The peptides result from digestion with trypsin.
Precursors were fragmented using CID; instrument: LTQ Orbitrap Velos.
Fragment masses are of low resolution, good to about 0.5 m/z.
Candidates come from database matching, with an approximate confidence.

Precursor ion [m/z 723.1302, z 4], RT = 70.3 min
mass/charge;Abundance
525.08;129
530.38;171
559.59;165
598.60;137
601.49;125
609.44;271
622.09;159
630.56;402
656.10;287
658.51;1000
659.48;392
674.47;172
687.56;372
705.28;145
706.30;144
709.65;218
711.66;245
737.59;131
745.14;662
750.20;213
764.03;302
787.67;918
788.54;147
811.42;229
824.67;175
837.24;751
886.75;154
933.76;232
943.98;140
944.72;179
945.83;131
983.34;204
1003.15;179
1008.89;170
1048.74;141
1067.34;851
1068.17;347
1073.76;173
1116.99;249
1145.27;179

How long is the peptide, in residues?
28 amino acid residues.

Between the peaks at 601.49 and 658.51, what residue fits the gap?
The peaks are 57.02 apart, matching glycine (G) with residue mass 57.02.

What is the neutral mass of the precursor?
That works out to 2888.492 Da: (m/z − 1.00728) × 4.

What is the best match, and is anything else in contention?
NKGFQVAEEDVVTVMLEDKVGAAAAVAK, near certain, 99%

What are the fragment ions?
y8 = 658.51; y16^2+ or b22^3+ = 787.67; b19^2+ = 1067.34; y17^2+ = 837.24; b7 or b20^3+ = 745.14; y8 13C = 659.48; y14^2+ = 687.56; b21^3+ = 764.03; b11^2+ = 609.44; b20^2+ = 1116.99; b21^2+ = 1145.27; b18^2+ = 1003.15; b15^2+ = 824.67; b6 = 674.47; y6 = 530.38; y20^2+ = 1008.89; y13^2+ = 622.09; y18^2+ = 886.75; y19^2+ = 943.98; y7 = 601.49